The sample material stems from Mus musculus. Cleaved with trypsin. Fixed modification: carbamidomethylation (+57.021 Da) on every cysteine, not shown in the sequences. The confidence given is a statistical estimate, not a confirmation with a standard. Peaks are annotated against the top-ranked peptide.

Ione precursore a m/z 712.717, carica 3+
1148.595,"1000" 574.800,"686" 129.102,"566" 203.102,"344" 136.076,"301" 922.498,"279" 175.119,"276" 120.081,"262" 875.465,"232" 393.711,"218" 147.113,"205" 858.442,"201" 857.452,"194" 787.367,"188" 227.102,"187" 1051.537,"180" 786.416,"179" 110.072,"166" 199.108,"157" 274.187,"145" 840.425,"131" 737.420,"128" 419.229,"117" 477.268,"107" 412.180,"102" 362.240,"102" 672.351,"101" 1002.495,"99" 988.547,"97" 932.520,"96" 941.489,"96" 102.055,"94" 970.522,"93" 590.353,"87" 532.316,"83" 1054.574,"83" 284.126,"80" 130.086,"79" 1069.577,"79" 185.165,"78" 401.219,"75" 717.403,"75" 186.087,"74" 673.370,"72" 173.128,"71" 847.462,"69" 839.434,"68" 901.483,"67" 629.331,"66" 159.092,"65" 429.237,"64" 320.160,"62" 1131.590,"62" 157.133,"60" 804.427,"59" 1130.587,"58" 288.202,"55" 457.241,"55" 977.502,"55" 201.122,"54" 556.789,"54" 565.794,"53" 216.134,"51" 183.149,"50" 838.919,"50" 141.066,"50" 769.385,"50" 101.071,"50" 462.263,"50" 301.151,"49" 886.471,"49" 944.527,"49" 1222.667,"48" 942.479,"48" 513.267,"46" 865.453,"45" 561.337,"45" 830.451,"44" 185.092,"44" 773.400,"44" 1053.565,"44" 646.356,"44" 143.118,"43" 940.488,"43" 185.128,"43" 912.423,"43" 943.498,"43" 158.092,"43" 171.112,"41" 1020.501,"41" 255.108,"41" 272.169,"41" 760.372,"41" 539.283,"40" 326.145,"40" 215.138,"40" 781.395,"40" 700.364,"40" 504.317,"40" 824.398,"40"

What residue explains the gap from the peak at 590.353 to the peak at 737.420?
Difference 147.067, in line with phenylalanine (F) (residue mass 147.068).

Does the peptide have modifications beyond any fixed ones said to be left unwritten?
No.

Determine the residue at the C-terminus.
Lysine, K.

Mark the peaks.
147.113,y(1)+ +K
362.240,y(3)+ +SK
477.268,y(4)+ +D
590.353,y(5)+ +I
737.420,y(6)+ +F
922.498,y(8)+ +GQ
1051.537,y(9)+ +E
1148.595,y(10)+ +P
574.800,y(10)++
532.316,b(4)+
646.356,b(5)+ +N
717.403,b(6)+ +A
804.427,b(7)+ +S
875.465,b(8)+ +A
988.547,b(9)+ +I
700.364,b(13)++
830.451,b(15)++ +FI
129.102,y(1)-H2O+
130.086,y(1)-NH3+
847.462,y(7)-H2O+
1130.587,y(10)-H2O+
1131.590,y(10)-NH3+
565.794,y(10)-H2O++
201.122,b(3)-H2O++
629.331,b(5)-NH3+
786.416,b(7)-H2O+
393.711,b(7)-H2O++
857.452,b(8)-H2O+
858.442,b(8)-NH3+
429.237,b(8)-H2O++
157.133,int. AI-CO
158.092,int. NA-CO
185.128,int. AI
186.087,int. NA
199.108,int. PE-CO
216.134,int. SK
227.102,int. PE
284.126,int. PEG
412.180,int. PEGQ
101.071,immonium Q
102.055,immonium E
120.081,immonium F
136.076,immonium Y

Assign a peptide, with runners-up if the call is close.
YRVLNASAIPEGQFIDSKK [0.99]